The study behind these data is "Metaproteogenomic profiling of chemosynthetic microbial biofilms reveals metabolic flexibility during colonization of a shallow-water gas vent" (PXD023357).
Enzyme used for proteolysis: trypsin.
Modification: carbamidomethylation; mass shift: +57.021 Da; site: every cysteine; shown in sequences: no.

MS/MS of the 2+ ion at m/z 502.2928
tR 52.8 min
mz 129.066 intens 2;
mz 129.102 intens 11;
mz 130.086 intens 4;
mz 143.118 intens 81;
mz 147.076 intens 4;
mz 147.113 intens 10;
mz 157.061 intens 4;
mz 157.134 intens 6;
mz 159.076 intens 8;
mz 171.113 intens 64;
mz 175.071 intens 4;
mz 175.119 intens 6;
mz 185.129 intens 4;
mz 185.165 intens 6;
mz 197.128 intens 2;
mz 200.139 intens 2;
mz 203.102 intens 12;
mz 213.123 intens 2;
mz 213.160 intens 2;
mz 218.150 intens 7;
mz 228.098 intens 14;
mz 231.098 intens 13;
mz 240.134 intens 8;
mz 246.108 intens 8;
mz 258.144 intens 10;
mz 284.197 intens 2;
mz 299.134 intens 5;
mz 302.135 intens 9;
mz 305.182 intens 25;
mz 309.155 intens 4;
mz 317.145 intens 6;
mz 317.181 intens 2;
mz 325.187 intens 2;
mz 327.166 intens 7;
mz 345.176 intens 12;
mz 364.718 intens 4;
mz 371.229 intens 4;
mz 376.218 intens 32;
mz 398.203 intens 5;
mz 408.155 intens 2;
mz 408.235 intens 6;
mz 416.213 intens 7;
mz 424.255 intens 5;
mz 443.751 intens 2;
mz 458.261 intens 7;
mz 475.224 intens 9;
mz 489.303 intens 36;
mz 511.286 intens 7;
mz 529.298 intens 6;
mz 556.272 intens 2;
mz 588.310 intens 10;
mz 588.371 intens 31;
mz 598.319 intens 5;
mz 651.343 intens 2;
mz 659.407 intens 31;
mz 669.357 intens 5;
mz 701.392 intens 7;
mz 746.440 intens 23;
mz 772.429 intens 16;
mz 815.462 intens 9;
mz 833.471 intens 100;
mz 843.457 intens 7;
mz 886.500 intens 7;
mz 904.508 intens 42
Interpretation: VASSAVLASAK
Match probability: 99%
Modified residues: none; Monoisotopic mass: 1002.5710 Da; Mass error: +0.1 ppm; Explained intensity: 82%; Bonds covered: 10 of 10; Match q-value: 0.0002
Peaks accounted for: {"129.102": "y1-H2O", "130.086": "y1-NH3", "143.118": "a2", "147.076": "int SS-CO", "147.113": "y1", "157.061": "int SS-H2O", "157.134": "int LA-CO", "159.076": "int AS", "171.113": "b2", "175.071": "int SS", "185.129": "int LA", "185.165": "int VL-CO", "200.139": "y2-H2O", "213.160": "int VL", "218.150": "y2", "228.098": "int ASS-H2O", "240.134": "b3-H2O", "246.108": "int ASS", "258.144": "b3", "284.197": "int AVL", "305.182": "y3", "317.145": "int ASSA", "317.181": "a4", "327.166": "b4-H2O", "345.176": "b4", "364.718": "y8-H2O²⁺", "371.229": "int SAVL", "376.218": "y4", "398.203": "b5-H2O", "408.235": "y9-H2O²⁺", "416.213": "b5", "443.751": "y10-H2O²⁺", "489.303": "y5", "588.371": "y6", "659.407": "y7", "746.440": "y8", "815.462": "y9-H2O", "833.471": "y9", "886.500": "y10-H2O", "904.508": "y10"}